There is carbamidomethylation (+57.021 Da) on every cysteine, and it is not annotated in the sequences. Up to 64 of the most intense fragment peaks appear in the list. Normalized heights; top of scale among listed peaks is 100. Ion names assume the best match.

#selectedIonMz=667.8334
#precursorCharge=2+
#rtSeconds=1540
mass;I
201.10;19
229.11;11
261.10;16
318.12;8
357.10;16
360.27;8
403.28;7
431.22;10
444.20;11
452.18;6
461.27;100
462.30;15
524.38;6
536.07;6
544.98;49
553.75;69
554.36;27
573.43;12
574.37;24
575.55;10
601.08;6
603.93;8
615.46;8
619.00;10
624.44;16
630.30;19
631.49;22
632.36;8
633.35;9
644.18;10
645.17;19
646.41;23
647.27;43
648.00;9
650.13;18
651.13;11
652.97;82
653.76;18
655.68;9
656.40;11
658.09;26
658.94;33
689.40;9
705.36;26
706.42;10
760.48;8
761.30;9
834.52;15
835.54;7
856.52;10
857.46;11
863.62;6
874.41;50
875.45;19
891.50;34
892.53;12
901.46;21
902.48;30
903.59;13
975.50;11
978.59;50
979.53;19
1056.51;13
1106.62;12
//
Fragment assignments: 461.27: y4; 553.75: y10^2+; 874.41: b8; 978.59: y9; 544.98: y10-H2O^2+; 891.50: y8; 658.94: prec-H2O^2+; 705.36: y6; 574.37: y5; 979.53: y9 13C; 875.45: b8 13C; 201.10: a2; 630.30: b6; 261.10: y2; 357.10: b3; 462.30: y4 13C; 834.52: y7; 1056.51: b10-H2O; 892.53: y8 13C; 1106.62: y10; 857.46: b8-NH3; 444.20: b4; 229.11: b2; 975.50: b9; 575.55: y5 13C; 706.42: y6 13C; 761.30: b7; 360.27: y3; 835.54: y7 13C
Candidate: DIQSGEMITVNK [0.99]
Modified residues: none
Molecular formula: C55H95N15O21S
Calculated mass: 1333.6548 Da
Error: -1.9 ppm
Matched intensity: 56%
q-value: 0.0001
Protein: SET domain-containing protein (Tb09.211.2600, Q38DP6)
Position in protein: 255-266
Organism: Trypanosoma brucei
Neutral mass: 1333.652 Da
Residues the ladder does not order: D1-I2, N11-K12

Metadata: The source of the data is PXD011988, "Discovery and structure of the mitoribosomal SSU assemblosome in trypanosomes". The specimen is from Trypanosoma brucei brucei TREU927. Experimental condition: strain: TREU927; material: affinity-purified mitoribosomal small subunit assembly intermediate. The proteins had been digested by trypsin. Spectra were acquired on LTQ Orbitrap Elite. Fragment tolerance: 0.5 m/z.